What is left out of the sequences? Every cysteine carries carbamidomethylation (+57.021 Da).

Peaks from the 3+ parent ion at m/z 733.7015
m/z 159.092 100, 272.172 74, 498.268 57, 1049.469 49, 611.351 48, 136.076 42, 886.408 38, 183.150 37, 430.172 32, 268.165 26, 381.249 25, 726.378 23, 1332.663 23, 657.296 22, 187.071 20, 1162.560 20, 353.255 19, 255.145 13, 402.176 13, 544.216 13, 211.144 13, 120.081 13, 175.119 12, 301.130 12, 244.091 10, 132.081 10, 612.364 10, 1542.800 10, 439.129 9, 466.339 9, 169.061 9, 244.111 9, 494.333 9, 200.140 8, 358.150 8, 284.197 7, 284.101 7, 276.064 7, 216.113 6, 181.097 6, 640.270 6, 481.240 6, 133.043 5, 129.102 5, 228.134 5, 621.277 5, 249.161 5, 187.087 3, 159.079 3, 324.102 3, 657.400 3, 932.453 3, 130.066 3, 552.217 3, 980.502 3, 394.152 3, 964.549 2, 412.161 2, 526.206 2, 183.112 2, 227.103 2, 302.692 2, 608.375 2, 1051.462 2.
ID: [Formyl]-SAGWNIPIGLLYCDLPEPR (prob. 0.65); S[Formyl]AGWNIPIGLLYCDLPEPR (prob. 0.20)
Source protein: Serotransferrin (TF, P02787)
Position in protein: 144-162
Taxon: Homo sapiens
Peaks accounted for for the first candidate: 175.119 [y1 +R] | 272.172 [y2 +P] | 498.268 [y4 +PE] | 611.351 [y5 +L] | 726.378 [y6 +D] | 886.408 [y7 +C] | 1049.469 [y8 +Y] | 1162.560 [y9 +L] | 1332.663 [y11 +GL] | 1542.800 [y13 +PI] | 187.071 [b2 +[Formyl]-SA] | 244.091 [b3 +G] | 430.172 [b4 +W] | 544.216 [b5 +N] | 657.296 [b6 +I] | 255.145 [y2-NH3] | 481.240 [y4-NH3] | 169.061 [b2-H2O] | 412.161 [b4-H2O] | 526.206 [b5-H2O] | 640.270 [b6-NH3] | 159.079 [a2] | 402.176 [a4] | 183.150 [internal-IP-CO] | 200.140 [internal-NI-CO] | 211.144 [internal-IP] | 227.103 [internal-PE] | 228.134 [internal-NI] | 268.165 [internal-PIG] | 276.064 [internal-CD] | 284.197 [internal-IGL] | 301.130 [internal-WN] | 324.102 [internal-YC] | 358.150 [internal-GWN] | 381.249 [internal-IPIG] | 439.129 [internal-YCD] | 494.333 [internal-PIGLL] | 657.400 [internal-PIGLLY] | 133.043 [imm. C(cam)] | 136.076 [imm. Y] | 159.092 [imm. W]

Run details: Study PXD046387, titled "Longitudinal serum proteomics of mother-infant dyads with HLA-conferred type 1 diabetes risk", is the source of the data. The origin of the sample is Homo sapiens. Recorded for this sample: material: serum; clinical group: HLA-conferred type 1 diabetes risk. Enzyme: trypsin. Note that the data were acquired on Q Exactive HF with HCD fragmentation.